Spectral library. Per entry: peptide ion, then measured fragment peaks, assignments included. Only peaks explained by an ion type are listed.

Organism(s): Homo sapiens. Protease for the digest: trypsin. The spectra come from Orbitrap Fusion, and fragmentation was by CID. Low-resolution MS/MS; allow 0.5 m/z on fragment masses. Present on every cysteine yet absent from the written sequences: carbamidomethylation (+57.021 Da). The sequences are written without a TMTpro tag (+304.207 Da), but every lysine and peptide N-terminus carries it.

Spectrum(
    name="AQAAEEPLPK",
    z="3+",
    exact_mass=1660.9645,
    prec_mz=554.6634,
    mz_array=np.array([548.42,444.40,501.43,274.69,549.34,451.30,1001.57,547.44,887.55,1002.57,1114.61,388.29,775.50,1115.63,758.58,888.48,452.23]),
    intensity_array=np.array([100,64,35,25,22,11,9,8,7,5,4,4,3,3,3,2,2]),
    annotation=["y2","y5 2+","b7 2+","y2 2+","y2 isotope","y1","b7","a3","y5","b7 isotope","b8","b5 2+","b5","b8 isotope","y4","y5 isotope","y1 isotope"]
)
Estimated probability: 95%

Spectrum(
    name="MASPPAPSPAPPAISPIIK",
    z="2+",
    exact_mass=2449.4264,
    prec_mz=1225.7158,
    mz_array=np.array([929.19,1239.83,1591.99,1211.68,859.56,1857.11,594.38,861.56,1407.94,774.58,1589.86,451.32,1858.12,972.76,1592.94,1043.53,1240.85,1676.88,564.42,507.28,1591.03,1212.59,1408.91,1760.00,831.58,860.64,974.64,796.54,1944.17,1142.72,1677.89,1476.69,576.34,1045.73,1887.02,775.53,862.54,436.20,1658.81,843.50,1495.00,1044.51,1308.61,566.34,1662.94,956.52,595.33,1945.12,1025.52]),
    intensity_array=np.array([100,56,46,35,31,29,26,24,19,18,15,15,13,12,12,12,11,9,9,9,9,8,6,6,5,5,5,5,4,4,4,4,4,4,3,3,3,3,3,2,2,2,2,2,2,2,2,2,2]),
    annotation=["y16 2+","y9","y13","b10","b6","y16","b3","y5","y11","y4","b14","y1","y16 isotope","y17 2+","y13 isotope","b8","y9 isotope","b15","y2","b2","b14 isotope","b10 isotope","y11 isotope","y15","a6","b6 isotope","y6","y13 2+","y17","y8","b15 isotope","b13","b3-H2O","y7","b17","y4 isotope","y5 isotope","b1","b15-H2O","y5-H2O","y12","b8 isotope","b11","a3","y14","b7","b3 isotope","y17 isotope","b8-H2O"]
)
Estimated probability: 99%

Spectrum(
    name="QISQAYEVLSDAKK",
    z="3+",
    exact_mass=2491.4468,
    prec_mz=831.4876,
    mz_array=np.array([477.95,1030.42,1021.76,451.30,1156.87,954.66,883.63,433.24,1538.81,635.61,1539.85,761.36,1269.95,1336.85,1223.81,1069.66,1124.47,546.36,884.73,452.28,1125.57]),
    intensity_array=np.array([100,77,61,46,42,33,33,30,29,28,28,26,26,24,23,23,23,19,18,18,17]),
    annotation=["y3 2+","y13 2+","b13 2+ or y13-H2O 2+","y1","y5","y3","y2","b1","b11","y6 2+","b11 isotope","b4","y6","b9","b8","y4","b7","b2","y2 isotope","y1 isotope","b7 isotope"]
)
Estimated probability: 99%

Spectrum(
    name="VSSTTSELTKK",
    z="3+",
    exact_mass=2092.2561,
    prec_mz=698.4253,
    mz_array=np.array([845.67,822.01,692.42,492.97,549.37,376.33,451.33,984.62,404.27,996.52,452.21,1109.65,491.32,1210.72,867.48]),
    intensity_array=np.array([100,90,57,50,49,47,46,39,38,27,14,13,11,10,10]),
    annotation=["y10 2+","b10 2+","p-H2O 3+","y3 2+","y4 2+","a1","y1","y3","b1","b7","y1 isotope","b8","b2","b9","b6"]
)
Estimated probability: 99%

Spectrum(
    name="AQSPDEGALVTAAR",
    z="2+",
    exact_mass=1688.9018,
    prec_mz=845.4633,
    mz_array=np.array([836.58,1186.64,887.48,1099.49,504.35,803.48,758.47,591.41,376.24,804.54,1187.56,1100.68,1272.68,1314.67,1315.67,932.46,517.29,418.15,1297.72,1002.48]),
    intensity_array=np.array([100,80,77,71,63,56,43,33,30,26,25,19,18,17,15,14,14,13,12,10]),
    annotation=["p-H2O 2+","y12","y9","y11","b2","b5","y8","b3","b1","b5 isotope","y12 isotope","y11 isotope","b10","y13","y13 isotope","b6","y5","y4","y13-NH3","y10"]
)
Estimated probability: 99%